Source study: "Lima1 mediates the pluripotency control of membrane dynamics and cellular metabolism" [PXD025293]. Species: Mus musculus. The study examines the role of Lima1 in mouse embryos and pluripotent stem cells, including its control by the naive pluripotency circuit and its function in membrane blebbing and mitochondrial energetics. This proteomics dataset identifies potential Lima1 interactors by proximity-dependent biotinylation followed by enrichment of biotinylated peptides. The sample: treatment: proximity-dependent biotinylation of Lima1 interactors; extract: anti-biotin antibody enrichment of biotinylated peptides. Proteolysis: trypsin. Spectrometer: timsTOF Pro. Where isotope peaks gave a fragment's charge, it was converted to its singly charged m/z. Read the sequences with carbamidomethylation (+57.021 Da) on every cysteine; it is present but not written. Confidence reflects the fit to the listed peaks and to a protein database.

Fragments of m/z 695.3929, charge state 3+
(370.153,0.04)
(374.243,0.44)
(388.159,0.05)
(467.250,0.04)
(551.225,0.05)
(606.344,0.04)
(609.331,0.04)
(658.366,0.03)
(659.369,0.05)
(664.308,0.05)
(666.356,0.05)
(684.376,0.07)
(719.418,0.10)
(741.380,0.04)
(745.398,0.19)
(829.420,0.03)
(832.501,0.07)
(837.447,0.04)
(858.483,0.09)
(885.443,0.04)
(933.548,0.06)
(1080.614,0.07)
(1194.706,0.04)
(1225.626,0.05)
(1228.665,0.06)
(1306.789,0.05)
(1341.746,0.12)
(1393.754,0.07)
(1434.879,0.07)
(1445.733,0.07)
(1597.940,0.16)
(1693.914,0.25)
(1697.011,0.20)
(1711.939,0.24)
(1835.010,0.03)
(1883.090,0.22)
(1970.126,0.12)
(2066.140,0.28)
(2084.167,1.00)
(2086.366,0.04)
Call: NSWVYKLLFTLARPFTK, 99%
Modified residues: none | Chemical formula: C102H154N24O23 | Precursor mass error: -2.4 ppm | Intensity explained: 56% | Bond coverage: 10 of 16 | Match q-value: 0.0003 | Species: Mus musculus | Stretches of unproven order: A12-K17
Peak assignments:
  719.418 y6+
  832.501 y7+
  933.548 y8+
  1080.614 y9+
  1306.789 y11+
  1434.879 y12+
  1597.940 y13+
  1697.011 y14+
  1883.090 y15+
  1970.126 y16+
  388.159 b3+
  370.153 b3-H2O+
  2084.167 precursor+
  374.243 int LLF